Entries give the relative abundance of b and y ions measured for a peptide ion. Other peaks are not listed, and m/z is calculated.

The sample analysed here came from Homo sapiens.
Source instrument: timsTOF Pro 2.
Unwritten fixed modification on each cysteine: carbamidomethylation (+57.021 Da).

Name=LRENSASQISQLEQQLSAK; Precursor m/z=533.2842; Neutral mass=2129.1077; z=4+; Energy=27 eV
{607.810, 999} <b11(2+)>
{664.352, 673} <b12(2+)>
{458.759, 485} <y8(2+)>
{402.217, 405} <y7(2+)>
{730.391, 380} <y13(2+)>
{728.873, 373} <b13(2+)>
{671.347, 329} <b6>
{674.383, 214} <y6>
{916.510, 185} <y8>
{803.426, 166} <y7>

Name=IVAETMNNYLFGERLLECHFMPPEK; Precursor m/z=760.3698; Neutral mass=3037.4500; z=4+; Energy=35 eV
{373.208, 999} <y3>
{1045.459, 875} <y8>
{1197.572, 739} <y19(2+)>
{945.456, 720} <y15(2+)>
{1140.551, 583} <y18(2+)>
{443.218, 546} <y7(2+)>
{514.287, 502} <b5>
{1263.092, 502} <y20(2+)>
{1313.616, 496} <y21(2+)>
{470.261, 484} <y4>
{748.370, 391} <y6>
{1083.529, 68} <y17(2+)>

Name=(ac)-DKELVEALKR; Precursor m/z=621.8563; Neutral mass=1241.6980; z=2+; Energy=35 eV
{616.378, 999} <y5>
{415.182, 688} <b3>
{627.335, 639} <b5>
{286.140, 494} <b2>
{957.573, 427} <y8>
{528.266, 420} <b4>
{828.530, 233} <y7>

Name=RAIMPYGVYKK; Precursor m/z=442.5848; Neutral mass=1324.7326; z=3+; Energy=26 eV
{341.230, 999} <b3>
{472.270, 737} <b4>
{732.386, 524} <b6>
{854.477, 462} <y7>
{590.321, 418} <b10(2+)>
{438.271, 381} <y3>
{594.361, 262} <y5>

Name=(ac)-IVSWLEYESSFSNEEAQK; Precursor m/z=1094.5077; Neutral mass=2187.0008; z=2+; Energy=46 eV
{718.337, 999} <y6>
{952.437, 766} <y8>
{805.369, 740} <y7>
{475.251, 655} <y4>
{1255.544, 612} <y11>
{604.294, 586} <y5>
{1126.501, 551} <y10>
{1418.607, 465} <y12>
{1547.650, 422} <y13>
{346.208, 405} <y3>
{1039.469, 405} <y9>

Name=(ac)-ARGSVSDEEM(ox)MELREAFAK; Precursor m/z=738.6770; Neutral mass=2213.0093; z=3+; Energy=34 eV
{685.826, 999} <y11(2+)>
{422.693, 946} <b8(2+)>
{547.787, 762} <y9(2+)>
{973.422, 730} <b9>
{365.218, 670} <y3>
{600.310, 664} <b6>
{715.337, 598} <b7>
{513.278, 585} <b5>
{560.732, 500} <b10(2+)>
{1034.459, 486} <b18(2+)>
{844.380, 480} <b8>
{925.406, 453} <b16(2+)>
{851.377, 447} <y14(2+)>
{721.399, 394} <y6>
{963.526, 335} <y8>
{565.298, 315} <y5>
{1094.566, 217} <y9>
{998.941, 145} <b17(2+)>

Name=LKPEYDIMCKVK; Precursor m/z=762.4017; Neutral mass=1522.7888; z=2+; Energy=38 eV
{665.347, 999} <y5>
{242.186, 892} <b2>
{1056.522, 793} <y8>
{374.276, 768} <y3>
{746.372, 611} <b6>
{534.307, 570} <y4>
{893.458, 570} <y7>
{1282.617, 545} <y10>
{1185.564, 438} <y9>
{778.431, 388} <y6>

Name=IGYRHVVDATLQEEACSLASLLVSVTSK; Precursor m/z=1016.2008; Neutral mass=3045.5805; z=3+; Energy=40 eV
{677.367, 999} <b12(2+)>
{1210.633, 923} <y23(2+)>
{1022.002, 876} <b18(2+)>
{1057.520, 876} <b19(2+)>
{921.944, 800} <b16(2+)>
{841.928, 771} <b15(2+)>
{806.410, 759} <b14(2+)>
{521.293, 724} <y5>
{434.261, 672} <y4>
{965.460, 672} <b17(2+)>
{1357.213, 637} <y25(2+)>
{1307.171, 631} <b24(2+)>
{733.445, 596} <y7>
{335.193, 579} <y3>
{620.361, 555} <y6>
{846.529, 549} <y8>
{1101.036, 514} <b20(2+)>
{1157.578, 485} <b21(2+)>
{933.562, 444} <y9>
{1011.537, 438} <b9>
{1214.120, 427} <b22(2+)>
{1263.655, 421} <b23(2+)>
{825.473, 391} <b7>
{1225.669, 391} <b11>
{741.889, 386} <b13(2+)>
{940.500, 362} <b8>
{1004.599, 362} <y10>
{1112.585, 298} <b10>
{1435.782, 257} <y14>
{1204.715, 251} <y12>
{627.336, 216} <b5>
{1117.683, 187} <y11>
{1364.745, 158} <y13>

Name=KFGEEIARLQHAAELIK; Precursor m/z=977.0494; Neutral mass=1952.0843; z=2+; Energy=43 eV
{462.235, 999} <b4>
{276.171, 883} <b2>
{644.398, 865} <y6>
{502.324, 571} <y4>
{1172.642, 170} <b10>

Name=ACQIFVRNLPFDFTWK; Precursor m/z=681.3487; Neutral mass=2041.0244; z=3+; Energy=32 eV
{905.986, 999} <y14(2+)>
{940.456, 975} <y7>
{785.414, 699} <y12(2+)>
{841.956, 537} <y13(2+)>
{711.880, 268} <y11(2+)>
{1102.583, 259} <b9>
{232.075, 219} <b2>
{620.286, 218} <b5>
{843.404, 216} <y6>
{434.240, 212} <y3>
{473.218, 212} <b4>
{470.732, 200} <y7(2+)>
{551.795, 199} <b9(2+)>
{495.253, 199} <b8(2+)>
{989.499, 189} <b8>
{581.308, 188} <y4>
{662.346, 188} <y10(2+)>
{360.134, 171} <b3>
{438.231, 150} <b7(2+)>
{986.001, 150} <y15(2+)>
{333.192, 127} <y2>
{527.274, 98} <y8(2+)>
{696.335, 89} <y5>
{875.456, 70} <b7>
{719.354, 55} <b6>
{1053.540, 54} <y8>
{1461.731, 53} <b12>
{1569.821, 52} <y12>
{600.321, 40} <b10(2+)>
{1167.583, 36} <y9>
{731.369, 32} <b12(2+)>
{948.467, 32} <b15(2+)>
{1422.753, 28} <y11>
{1323.684, 16} <y10>
{1682.905, 16} <y13>

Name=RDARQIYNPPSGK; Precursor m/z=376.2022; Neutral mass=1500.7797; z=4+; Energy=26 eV
{509.265, 999} <b8(2+)>
{250.140, 544} <b4(2+)>
{291.166, 473} <y3>
{485.272, 424} <y5>
{452.243, 411} <b7(2+)>
{314.170, 402} <b5(2+)>
{627.332, 325} <b5>
{370.712, 272} <b6(2+)>
{388.219, 260} <y4>
{272.135, 247} <b2>
{499.274, 241} <b4>